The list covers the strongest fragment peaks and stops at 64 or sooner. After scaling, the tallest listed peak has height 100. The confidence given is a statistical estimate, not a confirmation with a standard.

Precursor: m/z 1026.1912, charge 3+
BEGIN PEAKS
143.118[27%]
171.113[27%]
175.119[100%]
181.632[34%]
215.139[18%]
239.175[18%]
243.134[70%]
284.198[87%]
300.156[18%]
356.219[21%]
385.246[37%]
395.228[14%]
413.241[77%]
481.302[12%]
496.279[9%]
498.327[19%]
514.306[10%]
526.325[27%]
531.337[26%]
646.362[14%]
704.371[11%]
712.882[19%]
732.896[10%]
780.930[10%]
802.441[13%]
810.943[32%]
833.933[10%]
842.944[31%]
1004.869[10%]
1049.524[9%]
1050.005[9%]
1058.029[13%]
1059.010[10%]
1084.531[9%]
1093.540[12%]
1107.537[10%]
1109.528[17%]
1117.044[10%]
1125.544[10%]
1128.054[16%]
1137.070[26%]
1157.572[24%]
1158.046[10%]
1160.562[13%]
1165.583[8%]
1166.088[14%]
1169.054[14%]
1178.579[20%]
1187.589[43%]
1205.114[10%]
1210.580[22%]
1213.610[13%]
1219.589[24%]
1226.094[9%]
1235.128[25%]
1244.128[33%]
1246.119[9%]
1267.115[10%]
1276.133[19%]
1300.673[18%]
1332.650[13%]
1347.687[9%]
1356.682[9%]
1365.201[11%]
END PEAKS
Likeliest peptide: GLLEILTSASEYDM(ox)IPIRPGEEDTVRR
Certainty: high, 90%
Molecular formula: C132H218N36O46S
Share of listed intensity explained: 70%
Bonds covered: 12 of 26
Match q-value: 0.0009
Precursor neutral mass: 3075.552 Da
Residues the ladder does not order: G1-L2, A9-D13, M14-I15, P16-E22, T24-R26
What each peak is: [(143.12, "a_2"), (171.11, "b_2"), (175.12, "y_1"), (215.14, "LT internal"), (243.13, "LE internal"), (284.20, "b_3"), (356.22, "LLE internal"), (385.25, "a_4"), (395.23, "b_4-H2O"), (413.24, "b_4"), (498.33, "a_5"), (514.31, "y_4-NH3"), (526.33, "b_5"), (531.34, "y_4"), (646.36, "y_5"), (704.37, "y_12-NH3^2+"), (712.88, "y_12^2+"), (810.94, "y_14-CH4SO^2+"), (833.93, "y_14-H2O^2+"), (842.94, "y_14^2+"), (1093.54, "y_19-CH4SO^2+"), (1117.04, "y_19-NH3^2+"), (1125.54, "y_19^2+"), (1137.07, "y_20-CH4SO^2+"), (1160.56, "y_20-NH3^2+"), (1169.05, "y_20^2+"), (1187.59, "y_21-CH4SO^2+"), (1210.58, "y_21-H2O^2+"), (1219.59, "y_21^2+"), (1244.13, "y_22-CH4SO^2+"), (1267.12, "y_22-H2O^2+"), (1276.13, "y_22^2+"), (1300.67, "y_23-CH4SO^2+"), (1332.65, "y_23^2+")]

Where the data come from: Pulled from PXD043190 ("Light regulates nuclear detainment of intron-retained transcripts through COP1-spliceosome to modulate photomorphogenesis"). The sample material stems from Arabidopsis thaliana. Conditions of this sample: genotype: DCS3 overexpression (HA tag); treatment: immunoprecipitation bait DCS3 (HA tag). Proteolytic enzyme: trypsin. Fragmentation by HCD; spectra measured on Orbitrap Fusion.